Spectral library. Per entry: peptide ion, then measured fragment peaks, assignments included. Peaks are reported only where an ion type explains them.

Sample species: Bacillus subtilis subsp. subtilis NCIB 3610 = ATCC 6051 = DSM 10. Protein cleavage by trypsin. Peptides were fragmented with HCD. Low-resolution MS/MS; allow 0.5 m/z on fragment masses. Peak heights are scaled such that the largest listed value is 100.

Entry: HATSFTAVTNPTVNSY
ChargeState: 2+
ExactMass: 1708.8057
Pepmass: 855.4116
209.00  79 "b2"
269.10  82 "y2"
310.16  29 "b3"
379.17  26 "b4-H2O"
383.09  48 "y3"
516.13  35 "a5"
526.23  24 "b5-H2O"
544.17  28 "b5"
627.27  23 "b6-H2O"
645.25  28 "b6"
662.21  19 "y6-H2O"
680.24  85 "y6"
716.22  100 "b7"
797.32  24 "b8-H2O"
815.30  84 "b8"
916.31  42 "b9"
1012.38  28 "b10-H2O"
1013.36  58 "b10-NH3"
1014.40  20 "b10-NH3 iso1"
1030.39  62 "b10"
1065.48  19 "y10"
Confidence: very strong

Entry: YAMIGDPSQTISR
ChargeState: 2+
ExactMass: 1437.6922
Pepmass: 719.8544
207.13  23 "a2"
217.17  22 "b2-H2O"
235.06  58 "b2"
245.15  8 "y2-NH3"
262.17  5 "y2"
366.10  25 "b3"
367.01  3 "b3 iso1"
375.08  2 "y3"
394.82  6 "y7++"
451.16  5 "a4"
476.11  4 "y4"
479.23  2 "b4"
537.36  2 "y10++"
604.25  3 "y5"
691.25  3 "y6"
692.27  1 "y6 iso1"
771.37  4 "y7-NH3"
788.30  100 "y7"
789.33  24 "y7 iso1"
903.41  8 "y8"
904.38  3 "y8 iso1"
960.42  53 "y9"
961.58  14 "y9 iso1"
1073.57  20 "y10"
1074.55  7 "y10 iso1"
Confidence: very strong

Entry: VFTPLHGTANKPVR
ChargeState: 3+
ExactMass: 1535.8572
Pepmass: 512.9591
219.10  69 "a2"
247.17  36 "b2"
348.21  14 "b3 or b6++"
354.15  8 "y3-NH3"
371.18  27 "y3"
372.22  9 "y3 iso1"
421.73  13 "y8++"
431.11  15 "y12+++"
490.57  100 "y9++"
499.20  8 "y4"
507.19  11 "precursor-H2O+++"
546.82  14 "y10++"
595.54  84 "y11++"
613.22  10 "y5"
684.27  7 "y6"
719.85  30 "y13++"
785.38  12 "y7"
786.49  5 "y7 iso1"
842.42  48 "y8"
843.53  27 "y8 iso1"
979.49  15 "y9"
1092.66  5 "y10"
Confidence: very strong